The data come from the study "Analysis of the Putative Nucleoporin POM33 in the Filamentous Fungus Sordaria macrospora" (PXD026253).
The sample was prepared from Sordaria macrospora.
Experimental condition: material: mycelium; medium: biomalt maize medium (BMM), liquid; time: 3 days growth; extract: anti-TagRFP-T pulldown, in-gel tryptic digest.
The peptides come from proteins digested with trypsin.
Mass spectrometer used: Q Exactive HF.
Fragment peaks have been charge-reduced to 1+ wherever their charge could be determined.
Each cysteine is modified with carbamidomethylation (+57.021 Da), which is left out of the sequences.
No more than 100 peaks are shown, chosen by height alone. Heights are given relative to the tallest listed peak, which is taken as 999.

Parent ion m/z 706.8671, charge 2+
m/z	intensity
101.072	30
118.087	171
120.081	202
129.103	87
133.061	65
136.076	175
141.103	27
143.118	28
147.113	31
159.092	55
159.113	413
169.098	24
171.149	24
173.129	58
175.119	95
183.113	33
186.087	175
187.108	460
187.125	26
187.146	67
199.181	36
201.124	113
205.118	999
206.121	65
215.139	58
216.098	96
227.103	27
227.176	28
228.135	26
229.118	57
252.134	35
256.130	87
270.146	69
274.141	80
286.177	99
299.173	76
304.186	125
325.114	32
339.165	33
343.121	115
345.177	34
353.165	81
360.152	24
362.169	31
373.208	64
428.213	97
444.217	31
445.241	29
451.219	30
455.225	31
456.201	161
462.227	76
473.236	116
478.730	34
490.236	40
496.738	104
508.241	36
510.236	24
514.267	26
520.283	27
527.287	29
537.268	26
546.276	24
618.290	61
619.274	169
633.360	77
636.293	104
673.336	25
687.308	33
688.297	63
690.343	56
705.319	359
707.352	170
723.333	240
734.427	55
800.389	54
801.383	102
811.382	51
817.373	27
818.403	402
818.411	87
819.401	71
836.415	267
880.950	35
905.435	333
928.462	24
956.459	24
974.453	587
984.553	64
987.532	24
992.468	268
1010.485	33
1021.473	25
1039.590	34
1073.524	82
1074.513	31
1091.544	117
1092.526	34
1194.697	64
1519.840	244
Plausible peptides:
1. QSSGLYSLSSVVSV - 99%
Modifications: none; Formula: C61H101N15O23; Calculated mass: 1411.7195 Da; Precursor error: +0.1 ppm; Bond coverage: 10 of 13; Precursor neutral mass: 1411.720 Da; Cleavage: one end was not made by the enzyme
Peak assignments:
- y2, 205.118
- y2-18, 187.108
- b8-18, 818.403
- b9-18, 905.435
- b10-18, 992.468
- b8, 836.415
- b7, 723.333
- immonium Y, 136.076
- y1, 118.087
- b6-17, 619.274
- y3, 304.186
- b11-18, 1091.544
- b5, 473.236
- b4-17, 343.121
- internal SL, 201.124
- b6, 636.293
- y3-18, 286.177
- b2, 216.098
- internal SSV-18, 256.130
- internal SSV, 274.141
- b8-18 isotope, 819.401
- y2 isotope, 206.121
- internal SSVV, 373.208
- b6-18, 618.290
- internal SL-28, 173.129
- internal SSGL, 345.177
- b11-17, 1092.526
- internal SL-18, 183.113
- b10, 1010.485
- b5-18, 455.225
- internal YSLS, 451.219
- a1, 101.072
- a5, 445.241
- b4, 360.152